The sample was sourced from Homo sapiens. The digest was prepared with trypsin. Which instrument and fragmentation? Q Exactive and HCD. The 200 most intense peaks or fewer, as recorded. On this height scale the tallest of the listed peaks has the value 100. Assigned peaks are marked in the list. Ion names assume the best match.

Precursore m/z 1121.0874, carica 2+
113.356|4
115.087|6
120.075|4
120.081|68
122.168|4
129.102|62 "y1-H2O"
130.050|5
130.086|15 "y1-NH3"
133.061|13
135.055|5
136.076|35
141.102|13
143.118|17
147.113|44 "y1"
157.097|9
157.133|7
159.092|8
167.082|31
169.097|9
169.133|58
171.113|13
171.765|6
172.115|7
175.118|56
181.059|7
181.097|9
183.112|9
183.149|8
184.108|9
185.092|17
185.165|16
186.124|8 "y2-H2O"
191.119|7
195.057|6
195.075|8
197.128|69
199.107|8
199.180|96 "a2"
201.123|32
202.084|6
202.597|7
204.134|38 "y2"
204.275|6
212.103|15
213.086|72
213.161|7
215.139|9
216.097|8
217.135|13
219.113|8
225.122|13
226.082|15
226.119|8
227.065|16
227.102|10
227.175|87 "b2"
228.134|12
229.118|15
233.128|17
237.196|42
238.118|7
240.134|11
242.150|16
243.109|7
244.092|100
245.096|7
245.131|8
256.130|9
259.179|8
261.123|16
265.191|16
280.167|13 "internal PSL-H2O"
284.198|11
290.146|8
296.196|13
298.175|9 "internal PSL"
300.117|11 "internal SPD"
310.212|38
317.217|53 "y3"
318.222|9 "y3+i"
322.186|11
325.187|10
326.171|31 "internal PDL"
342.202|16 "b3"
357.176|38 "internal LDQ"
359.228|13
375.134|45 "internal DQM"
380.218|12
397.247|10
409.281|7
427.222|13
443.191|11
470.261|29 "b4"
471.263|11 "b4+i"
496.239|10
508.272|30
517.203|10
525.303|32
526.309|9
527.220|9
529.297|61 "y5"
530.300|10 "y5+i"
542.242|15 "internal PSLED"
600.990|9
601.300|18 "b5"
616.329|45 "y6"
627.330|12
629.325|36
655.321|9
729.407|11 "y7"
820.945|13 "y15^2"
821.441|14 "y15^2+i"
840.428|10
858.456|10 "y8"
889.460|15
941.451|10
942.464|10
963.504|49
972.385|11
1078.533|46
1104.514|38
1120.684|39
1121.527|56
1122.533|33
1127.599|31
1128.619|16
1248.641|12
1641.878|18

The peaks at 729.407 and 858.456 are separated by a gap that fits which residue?
Gap of 129.049 observed, consistent with residue mass 129.043 for glutamate (E).

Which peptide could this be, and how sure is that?
LLDQMPSLEDLKELSPDLGK
Confidence: almost certain, 99%

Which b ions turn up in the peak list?
b2, b3, b4 and b5.